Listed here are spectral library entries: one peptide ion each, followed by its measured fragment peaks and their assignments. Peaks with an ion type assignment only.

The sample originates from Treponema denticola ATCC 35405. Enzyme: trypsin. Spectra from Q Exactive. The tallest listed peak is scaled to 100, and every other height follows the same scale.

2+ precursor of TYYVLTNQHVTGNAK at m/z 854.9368
129.10|9 y1-H2O+
130.09|5 y1-NH3+
136.08|60 imm Y
147.11|8 y1+
215.14|3 internal LT
218.15|7 y2+
235.14|22 internal YV-CO
237.12|100 a2+
263.14|12 internal YV
265.12|90 b2+
299.14|7 internal YY-CO
327.13|9 internal YY
344.16|4 internal TNQ
380.17|5 internal NQH
389.21|9 y4+
410.17|5 b3-H2O+
426.20|3 internal YYV
428.18|44 b3+
479.23|4 internal NQHV
481.21|8 internal TNQH
490.26|26 y5+
499.26|4 a4+
509.24|5 b4-H2O+
527.25|7 b4+
535.28|4 y10++
589.33|14 y6+
591.81|3 y11++
726.39|17 y7+
965.47|3 b8-H2O+
968.49|10 y9+
1052.52|5 y10-NH3+
1069.54|21 y10+
1164.61|3 y11-H2O+
1165.61|6 y11-NH3+
1182.62|19 y11+
1281.69|7 y12+
How sure: confident, 99%

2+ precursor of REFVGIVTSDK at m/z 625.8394
120.08|19 imm F
129.10|100 y1-H2O+
130.09|60 y1-NH3+
147.11|70 y1+
262.14|13 y2+
349.17|13 y3+
450.22|10 y4+
572.28|4 b5-NH3+
589.31|24 b5+
674.40|18 a6+
702.40|28 b6+
773.47|24 a7+
801.46|14 b7+
1104.57|10 b10+
How sure: confident, 99%